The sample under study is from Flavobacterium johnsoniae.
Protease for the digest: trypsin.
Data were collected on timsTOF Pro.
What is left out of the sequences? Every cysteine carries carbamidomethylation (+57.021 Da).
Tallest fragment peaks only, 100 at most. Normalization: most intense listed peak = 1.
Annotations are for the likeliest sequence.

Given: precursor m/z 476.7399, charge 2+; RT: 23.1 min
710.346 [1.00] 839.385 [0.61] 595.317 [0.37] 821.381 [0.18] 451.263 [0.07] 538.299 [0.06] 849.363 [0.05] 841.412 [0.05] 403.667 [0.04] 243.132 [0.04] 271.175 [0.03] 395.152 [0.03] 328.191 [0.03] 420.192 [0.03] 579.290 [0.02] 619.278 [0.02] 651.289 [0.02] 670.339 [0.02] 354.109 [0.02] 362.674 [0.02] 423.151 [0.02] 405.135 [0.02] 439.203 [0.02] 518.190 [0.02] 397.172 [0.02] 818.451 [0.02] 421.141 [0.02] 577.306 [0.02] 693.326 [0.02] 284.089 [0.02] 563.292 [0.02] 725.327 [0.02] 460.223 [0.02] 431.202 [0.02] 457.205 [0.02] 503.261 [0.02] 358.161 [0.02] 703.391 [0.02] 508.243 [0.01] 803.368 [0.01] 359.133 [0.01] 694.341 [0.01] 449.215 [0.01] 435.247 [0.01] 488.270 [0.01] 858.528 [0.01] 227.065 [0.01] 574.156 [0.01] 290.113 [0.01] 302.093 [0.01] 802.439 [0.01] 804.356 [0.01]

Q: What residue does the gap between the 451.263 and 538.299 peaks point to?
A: The step is 87.036; serine (S) has residue mass 87.032 and matches it.

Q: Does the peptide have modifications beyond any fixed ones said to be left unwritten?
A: No, there is none to report.

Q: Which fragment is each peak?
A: [(451.263, "y3 +YLR"), (538.299, "y4 +S"), (595.317, "y5 +G"), (710.346, "y6 +D"), (839.385, "y7 +E"), (420.192, "y7^2"), (243.132, "b2 +IE"), (358.161, "b3 +D"), (271.175, "y2-NH3"), (577.306, "y5-H2O"), (693.326, "y6-NH3"), (821.381, "y7-H2O"), (397.172, "b4-H2O"), (423.151, "internal DGSY")]

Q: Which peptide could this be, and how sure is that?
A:
- IEDGSYLR, 99%

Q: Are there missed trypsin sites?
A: There are none.

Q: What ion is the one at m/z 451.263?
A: The signal at m/z 451.263 corresponds to y3, namely the last 3 residues (YLR), charge 1+.

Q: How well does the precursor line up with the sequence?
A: The m/z should be 476.7404 in theory, so the error is -1.0 ppm.